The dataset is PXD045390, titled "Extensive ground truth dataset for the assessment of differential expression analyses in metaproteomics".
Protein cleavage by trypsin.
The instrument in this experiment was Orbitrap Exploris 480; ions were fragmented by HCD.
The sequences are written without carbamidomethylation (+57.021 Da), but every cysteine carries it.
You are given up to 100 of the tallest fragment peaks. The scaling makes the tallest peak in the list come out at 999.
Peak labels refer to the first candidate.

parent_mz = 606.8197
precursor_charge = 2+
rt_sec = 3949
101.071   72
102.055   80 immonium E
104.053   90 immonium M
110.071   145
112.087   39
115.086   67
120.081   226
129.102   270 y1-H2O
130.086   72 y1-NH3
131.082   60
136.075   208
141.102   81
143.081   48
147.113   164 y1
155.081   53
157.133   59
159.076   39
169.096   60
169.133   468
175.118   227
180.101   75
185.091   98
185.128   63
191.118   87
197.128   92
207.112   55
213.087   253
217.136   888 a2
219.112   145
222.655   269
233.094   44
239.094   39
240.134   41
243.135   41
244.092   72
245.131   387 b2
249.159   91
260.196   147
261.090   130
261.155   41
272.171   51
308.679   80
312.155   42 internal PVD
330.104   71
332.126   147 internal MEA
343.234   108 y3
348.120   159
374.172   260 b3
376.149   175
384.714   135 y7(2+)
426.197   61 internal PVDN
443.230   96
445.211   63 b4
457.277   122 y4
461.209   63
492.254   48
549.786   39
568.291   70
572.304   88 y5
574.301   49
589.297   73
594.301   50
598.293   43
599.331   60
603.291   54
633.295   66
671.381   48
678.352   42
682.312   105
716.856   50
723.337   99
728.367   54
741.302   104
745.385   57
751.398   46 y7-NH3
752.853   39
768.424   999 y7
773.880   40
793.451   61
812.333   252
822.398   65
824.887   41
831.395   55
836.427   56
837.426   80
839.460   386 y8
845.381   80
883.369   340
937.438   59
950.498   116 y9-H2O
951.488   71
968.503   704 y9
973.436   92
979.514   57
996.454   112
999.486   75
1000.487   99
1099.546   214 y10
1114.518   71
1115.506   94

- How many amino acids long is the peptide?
  Number of residues: 11.

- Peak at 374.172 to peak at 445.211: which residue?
  Between the peaks lies a gap of 71.039, matching alanine (A), for which the residue mass is 71.037.

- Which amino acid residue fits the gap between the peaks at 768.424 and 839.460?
  It works out to 71.036, which fits alanine (A) (residue mass 71.037).

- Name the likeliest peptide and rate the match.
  {"IMEAPVDNPVK": "99%"}
Further peaks fit a co-eluting peptide: FAIAAECYNR, 2+, precursor 607.79. Ions: y1 175.118, b2 219.112, y5 741.302, y6 812.333, y7 883.369, y8 996.454